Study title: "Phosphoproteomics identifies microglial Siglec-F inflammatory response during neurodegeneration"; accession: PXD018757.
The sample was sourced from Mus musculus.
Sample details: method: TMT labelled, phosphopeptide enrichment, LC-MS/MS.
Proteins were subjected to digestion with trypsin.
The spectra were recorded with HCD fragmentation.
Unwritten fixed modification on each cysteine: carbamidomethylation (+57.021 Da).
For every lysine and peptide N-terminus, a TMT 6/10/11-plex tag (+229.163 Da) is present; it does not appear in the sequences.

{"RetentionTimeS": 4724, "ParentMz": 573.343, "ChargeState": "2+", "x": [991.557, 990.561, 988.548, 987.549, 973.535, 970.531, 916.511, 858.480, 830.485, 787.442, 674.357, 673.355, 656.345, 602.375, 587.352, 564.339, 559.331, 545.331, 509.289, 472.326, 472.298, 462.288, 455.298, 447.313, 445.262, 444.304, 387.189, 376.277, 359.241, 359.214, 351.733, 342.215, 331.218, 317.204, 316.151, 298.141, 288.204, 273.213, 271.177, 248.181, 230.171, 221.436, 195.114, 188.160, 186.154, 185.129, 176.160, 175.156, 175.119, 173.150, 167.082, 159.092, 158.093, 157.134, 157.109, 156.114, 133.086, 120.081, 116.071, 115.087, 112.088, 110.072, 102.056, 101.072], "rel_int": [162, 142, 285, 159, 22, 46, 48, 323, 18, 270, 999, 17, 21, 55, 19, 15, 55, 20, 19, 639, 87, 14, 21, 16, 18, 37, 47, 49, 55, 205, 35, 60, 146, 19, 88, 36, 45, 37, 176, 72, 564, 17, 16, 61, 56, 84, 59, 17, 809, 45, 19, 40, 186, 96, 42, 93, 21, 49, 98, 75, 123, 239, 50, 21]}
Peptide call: ELSDIALR, 99%
Modified residues: only the fixed ones; Elemental formula: C47[13C]4H89N12[15N]O16; Monoisotopic mass: 1144.6655 Da; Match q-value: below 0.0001; From protein: Fructose-bisphosphate aldolase C (Aldoc, P05063); Protein positions: 15-22; Protein's organism: Mus musculus; Order not shown by the fragments: none
Peaks accounted for: immonium E = 102.056 | immonium R-NH3 = 112.088 | y_1-H2O+ = 157.109 | int. IA-CO = 157.134 | y_1-NH3+ = 158.093 | y_1+ = 175.119 | int. IA = 185.129 | intact tag = 230.171 | y_2-NH3+ = 271.177 | y_2+ = 288.204 | int. LSD-H2O = 298.141 | int. LSD = 316.151 | a_1+ = 331.218 | y_3-NH3+ = 342.215 | b_1+ = 359.214 | y_3+ = 359.241 | int. SDIA = 387.189 | a_2+ = 444.304 | y_4-NH3+ = 455.298 | b_2+ = 472.298 | y_4+ = 472.326 | b_3+ = 559.331 | prec-H2O++ = 564.339 | y_5+ = 587.352 | b_4-H2O+ = 656.345 | b_4+ = 674.357 | b_5+ = 787.442 | a_6+ = 830.485 | b_6+ = 858.480